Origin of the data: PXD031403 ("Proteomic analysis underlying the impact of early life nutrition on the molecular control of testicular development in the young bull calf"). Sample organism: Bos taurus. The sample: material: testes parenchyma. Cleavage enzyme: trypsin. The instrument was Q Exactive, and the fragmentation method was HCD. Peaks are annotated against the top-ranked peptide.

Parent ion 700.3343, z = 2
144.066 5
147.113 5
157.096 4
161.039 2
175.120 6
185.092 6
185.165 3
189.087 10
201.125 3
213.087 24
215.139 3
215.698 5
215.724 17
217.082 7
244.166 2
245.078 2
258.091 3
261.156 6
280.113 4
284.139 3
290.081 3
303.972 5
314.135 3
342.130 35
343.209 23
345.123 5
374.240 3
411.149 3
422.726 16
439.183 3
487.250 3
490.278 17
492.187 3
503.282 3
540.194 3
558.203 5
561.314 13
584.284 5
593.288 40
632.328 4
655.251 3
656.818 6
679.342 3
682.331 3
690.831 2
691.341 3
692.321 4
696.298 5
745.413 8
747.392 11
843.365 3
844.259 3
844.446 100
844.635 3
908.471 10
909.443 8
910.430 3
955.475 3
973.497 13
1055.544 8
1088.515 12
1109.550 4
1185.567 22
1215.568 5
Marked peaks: {"y1": 147.113, "y2": 261.156, "y3": 374.240, "y4": 503.282, "y5": 632.328, "y6": 745.413, "y7": 908.471, "y8": 1055.544, "y9": 1215.568, "y10²⁺": 656.818, "b2": 185.092, "b3": 345.123, "b4": 492.187, "b5": 655.251, "a2": 157.096}
Assignment: SPC(cam)FYIEELNK
Assignment confidence: high, 90%
Chemical formula: C63H94N14O20S; Backbone bonds with an ion: 10 of 10; Measured neutral mass: 1398.654 Da; Order not shown by the fragments: none
Another precursor seems to contribute: DTPDEPWAFPAR/2 at m/z 701.32, with y1 175.120, b2 217.082, b3 314.135, y3 343.209, y4 490.278, b5 558.203, y5 561.314, y6 747.392, y7 844.446, y8 973.497, y9 1088.515, y10 1185.567